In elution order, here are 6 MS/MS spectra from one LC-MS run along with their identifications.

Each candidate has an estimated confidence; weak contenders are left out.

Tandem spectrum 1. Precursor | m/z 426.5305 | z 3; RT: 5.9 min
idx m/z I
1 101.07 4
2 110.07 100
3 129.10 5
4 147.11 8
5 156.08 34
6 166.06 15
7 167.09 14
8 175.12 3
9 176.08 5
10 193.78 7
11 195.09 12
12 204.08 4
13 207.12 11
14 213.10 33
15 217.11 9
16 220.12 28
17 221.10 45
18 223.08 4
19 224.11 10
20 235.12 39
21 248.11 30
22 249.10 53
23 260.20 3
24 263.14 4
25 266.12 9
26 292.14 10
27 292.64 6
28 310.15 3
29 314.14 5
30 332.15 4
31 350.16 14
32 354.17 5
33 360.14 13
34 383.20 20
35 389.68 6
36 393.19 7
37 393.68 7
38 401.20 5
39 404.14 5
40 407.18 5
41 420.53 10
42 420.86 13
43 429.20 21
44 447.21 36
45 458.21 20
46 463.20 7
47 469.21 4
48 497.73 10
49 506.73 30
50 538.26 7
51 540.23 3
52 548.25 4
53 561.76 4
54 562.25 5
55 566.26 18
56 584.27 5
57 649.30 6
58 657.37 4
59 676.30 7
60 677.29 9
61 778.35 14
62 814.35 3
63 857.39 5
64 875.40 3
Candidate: QHPHGHHPHGH
Assignment confidence: secure
Mods: none
Cleavages seen: 8 of 10
Peak labels: 156.08: y1, 213.10: y2, 350.16: y3, 447.21: y4, 224.11: y4 2+, 584.27: y5, 292.64: y5 2+, 778.35: y7, 389.68: y7 2+, 458.21: y8 2+, 506.73: y9 2+, 266.12: b2, 561.76: b10 2+, 195.09: y2-H2O, 332.15: y3-H2O, 429.20: y4-H2O, 248.11: b2-H2O, 249.10: b2-NH3, 540.23: b5-NH3, 676.30: b6-H2O, 677.29: b6-NH3, 814.35: b7-NH3, 407.18: b7-H2O 2+, 101.07: a1, 420.53: precursor-H2O 3+, 420.86: precursor-NH3 3+, 207.12: int(HP-CO), 235.12: int(HP), 292.14: int(PHG), 469.21: int(HGHH), 566.26: int(PHGHH), 110.07: imm(H)

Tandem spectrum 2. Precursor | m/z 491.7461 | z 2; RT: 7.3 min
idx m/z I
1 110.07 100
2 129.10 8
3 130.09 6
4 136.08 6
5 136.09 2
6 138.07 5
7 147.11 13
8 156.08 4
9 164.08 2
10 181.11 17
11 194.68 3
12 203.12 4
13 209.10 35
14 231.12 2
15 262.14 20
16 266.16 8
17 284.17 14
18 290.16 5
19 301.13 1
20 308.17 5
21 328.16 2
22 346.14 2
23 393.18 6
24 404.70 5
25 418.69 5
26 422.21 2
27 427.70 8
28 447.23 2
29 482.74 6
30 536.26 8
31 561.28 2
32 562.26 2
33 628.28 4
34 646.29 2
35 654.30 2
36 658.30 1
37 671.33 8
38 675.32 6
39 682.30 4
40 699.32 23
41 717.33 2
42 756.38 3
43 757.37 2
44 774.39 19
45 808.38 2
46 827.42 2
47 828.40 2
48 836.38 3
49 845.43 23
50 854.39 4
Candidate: HAVNNYHK
Assignment confidence: secure
Mods: none
Cleavages seen: 7 of 7
Peak labels: 147.11: y1, 284.17: y2, 447.23: y3, 561.28: y4, 675.32: y5, 774.39: y6, 845.43: y7, 209.10: b2, 308.17: b3, 422.21: b4, 536.26: b5, 699.32: b6, 836.38: b7, 418.69: b7 2+, 129.10: y1-H2O, 130.09: y1-NH3, 266.16: y2-H2O, 658.30: y5-NH3, 757.37: y6-NH3, 828.40: y7-NH3, 290.16: b3-H2O, 682.30: b6-NH3, 181.11: a2, 671.33: a6, 808.38: a7, 482.74: precursor-H2O 2+, 301.13: int(YH), 328.16: int(VNN), 110.07: imm(H), 136.08: imm(Y)

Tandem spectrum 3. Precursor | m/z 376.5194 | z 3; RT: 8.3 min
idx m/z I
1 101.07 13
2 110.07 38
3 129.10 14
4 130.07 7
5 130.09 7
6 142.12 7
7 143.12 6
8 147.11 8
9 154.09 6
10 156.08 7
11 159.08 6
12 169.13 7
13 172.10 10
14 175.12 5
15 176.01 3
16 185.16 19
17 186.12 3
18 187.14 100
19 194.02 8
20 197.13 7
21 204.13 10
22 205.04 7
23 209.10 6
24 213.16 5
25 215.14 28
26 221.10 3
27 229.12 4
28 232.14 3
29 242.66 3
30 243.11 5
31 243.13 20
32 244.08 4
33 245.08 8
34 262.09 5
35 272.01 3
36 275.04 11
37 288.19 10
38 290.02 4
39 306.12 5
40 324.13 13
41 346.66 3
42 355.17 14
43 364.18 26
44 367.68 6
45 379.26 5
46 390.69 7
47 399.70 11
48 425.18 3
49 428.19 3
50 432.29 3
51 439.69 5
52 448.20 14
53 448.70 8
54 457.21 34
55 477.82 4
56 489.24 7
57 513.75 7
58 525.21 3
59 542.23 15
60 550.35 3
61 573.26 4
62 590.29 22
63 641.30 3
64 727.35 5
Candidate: TIDAHTNGNGK
Assignment confidence: secure
Mods: none
Cleavages seen: 8 of 10
Peak labels: 147.11: y1, 204.13: y2, 489.24: y5, 590.29: y6, 727.35: y7, 364.18: y7 2+, 399.70: y8 2+, 457.21: y9 2+, 513.75: y10 2+, 215.14: b2, 129.10: y1-H2O, 130.09: y1-NH3, 186.12: y2-H2O, 573.26: y6-NH3, 355.17: y7-H2O 2+, 390.69: y8-H2O 2+, 448.20: y9-H2O 2+, 448.70: y9-NH3 2+, 197.13: b2-H2O, 187.14: a2, 209.10: int(AH), 229.12: int(ID), 324.13: int(DAH), 425.18: int(DAHT), 110.07: imm(H)

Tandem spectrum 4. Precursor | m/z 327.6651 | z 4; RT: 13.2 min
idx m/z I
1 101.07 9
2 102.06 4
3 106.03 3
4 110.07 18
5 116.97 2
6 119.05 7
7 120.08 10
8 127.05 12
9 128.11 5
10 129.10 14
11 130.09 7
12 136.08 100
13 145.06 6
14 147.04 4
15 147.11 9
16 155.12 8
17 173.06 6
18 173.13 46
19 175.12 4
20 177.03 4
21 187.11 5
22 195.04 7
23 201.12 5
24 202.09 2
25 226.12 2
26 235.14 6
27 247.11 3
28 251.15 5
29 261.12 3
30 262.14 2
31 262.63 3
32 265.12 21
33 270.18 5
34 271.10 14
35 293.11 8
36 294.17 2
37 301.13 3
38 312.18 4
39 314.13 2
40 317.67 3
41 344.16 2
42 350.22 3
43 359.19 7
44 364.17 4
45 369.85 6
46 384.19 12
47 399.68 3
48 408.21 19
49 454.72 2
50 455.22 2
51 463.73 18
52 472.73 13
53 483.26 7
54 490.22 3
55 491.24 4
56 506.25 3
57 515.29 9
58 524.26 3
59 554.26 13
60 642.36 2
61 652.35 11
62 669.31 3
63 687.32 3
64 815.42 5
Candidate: TVYEYHRPDK
Assignment confidence: secure
Mods: none
Cleavages seen: 8 of 9
Peak labels: 147.11: y1, 262.14: y2, 359.19: y3, 515.29: y4, 652.35: y5, 815.42: y6, 408.21: y6 2+, 472.73: y7 2+, 554.26: y8 2+, 369.85: y8 3+, 201.12: b2, 129.10: y1-H2O, 130.09: y1-NH3, 317.67: y5-H2O 2+, 463.73: y7-H2O 2+, 173.13: a2, 265.12: int(YE-CO), 293.11: int(YE), 294.17: int(HR), 301.13: int(YH), 506.25: int(HRPD), 102.06: imm(E), 110.07: imm(H), 136.08: imm(Y)

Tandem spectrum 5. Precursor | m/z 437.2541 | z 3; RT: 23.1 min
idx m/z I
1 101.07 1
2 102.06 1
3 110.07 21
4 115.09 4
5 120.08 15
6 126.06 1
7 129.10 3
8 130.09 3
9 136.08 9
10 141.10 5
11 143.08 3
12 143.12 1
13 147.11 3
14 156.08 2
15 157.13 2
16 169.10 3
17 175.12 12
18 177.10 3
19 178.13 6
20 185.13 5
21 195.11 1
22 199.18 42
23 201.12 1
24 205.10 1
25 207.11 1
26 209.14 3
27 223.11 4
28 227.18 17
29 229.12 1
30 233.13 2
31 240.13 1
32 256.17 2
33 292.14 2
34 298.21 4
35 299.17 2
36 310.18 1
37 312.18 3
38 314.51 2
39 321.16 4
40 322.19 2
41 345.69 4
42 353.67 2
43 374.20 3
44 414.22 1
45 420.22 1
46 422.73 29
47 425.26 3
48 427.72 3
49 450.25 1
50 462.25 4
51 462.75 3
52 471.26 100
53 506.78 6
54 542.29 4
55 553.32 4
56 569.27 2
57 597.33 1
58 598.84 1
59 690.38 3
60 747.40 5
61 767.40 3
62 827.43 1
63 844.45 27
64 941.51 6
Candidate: LLAAPPGHQLHR
Assignment confidence: secure
Mods: none
Cleavages seen: 11 of 11
Peak labels: 175.12: y1, 312.18: y2, 425.26: y3, 553.32: y4, 690.38: y5, 345.69: y5 2+, 747.40: y6, 374.20: y6 2+, 844.45: y7, 422.73: y7 2+, 941.51: y8, 471.26: y8 2+, 506.78: y9 2+, 542.29: y10 2+, 598.84: y11 2+, 227.18: b2, 298.21: b3, 827.43: y7-NH3, 414.22: y7-NH3 2+, 462.75: y8-NH3 2+, 199.18: a2, 115.09: int(AA-CO), 141.10: int(AP-CO), 143.08: int(AA), 157.13: int(LA-CO), 169.10: int(AP), 185.13: int(LA), 195.11: int(PP), 240.13: int(AAP), 256.17: int(LAA), 292.14: int(PGH), 101.07: imm(Q), 110.07: imm(H)

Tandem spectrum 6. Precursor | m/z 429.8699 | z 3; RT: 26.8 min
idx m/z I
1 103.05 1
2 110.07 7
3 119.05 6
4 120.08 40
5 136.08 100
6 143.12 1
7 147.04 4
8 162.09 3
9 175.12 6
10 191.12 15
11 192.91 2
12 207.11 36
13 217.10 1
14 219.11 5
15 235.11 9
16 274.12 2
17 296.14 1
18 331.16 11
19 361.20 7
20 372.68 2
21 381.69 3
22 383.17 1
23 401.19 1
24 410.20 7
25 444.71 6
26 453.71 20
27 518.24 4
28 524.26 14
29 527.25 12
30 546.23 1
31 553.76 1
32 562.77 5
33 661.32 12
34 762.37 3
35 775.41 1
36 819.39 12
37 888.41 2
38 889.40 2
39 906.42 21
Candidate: YAFSGTHYWR
Assignment confidence: secure
Mods: none
Cleavages seen: 9 of 9
Peak labels: 175.12: y1, 361.20: y2, 524.26: y3, 661.32: y4, 331.16: y4 2+, 762.37: y5, 381.69: y5 2+, 819.39: y6, 410.20: y6 2+, 906.42: y7, 453.71: y7 2+, 527.25: y8 2+, 562.77: y9 2+, 235.11: b2, 372.68: y5-H2O 2+, 401.19: y6-H2O 2+, 888.41: y7-H2O, 889.40: y7-NH3, 444.71: y7-H2O 2+, 518.24: y8-H2O 2+, 553.76: y9-H2O 2+, 217.10: b2-H2O, 207.11: a2, 191.12: int(AF-CO), 219.11: int(AF), 296.14: int(GTH), 383.17: int(SGTH), 110.07: imm(H), 120.08: imm(F), 136.08: imm(Y)

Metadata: Biological source: Homo sapiens. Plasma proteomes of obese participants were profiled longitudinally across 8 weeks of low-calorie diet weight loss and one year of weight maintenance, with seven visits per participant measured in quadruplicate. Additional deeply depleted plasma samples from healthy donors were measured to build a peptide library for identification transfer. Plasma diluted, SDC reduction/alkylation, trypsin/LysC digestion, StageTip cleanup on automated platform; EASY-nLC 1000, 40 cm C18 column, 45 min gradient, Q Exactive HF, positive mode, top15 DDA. Sample details: material: blood plasma. Peptide fragmentation: HCD.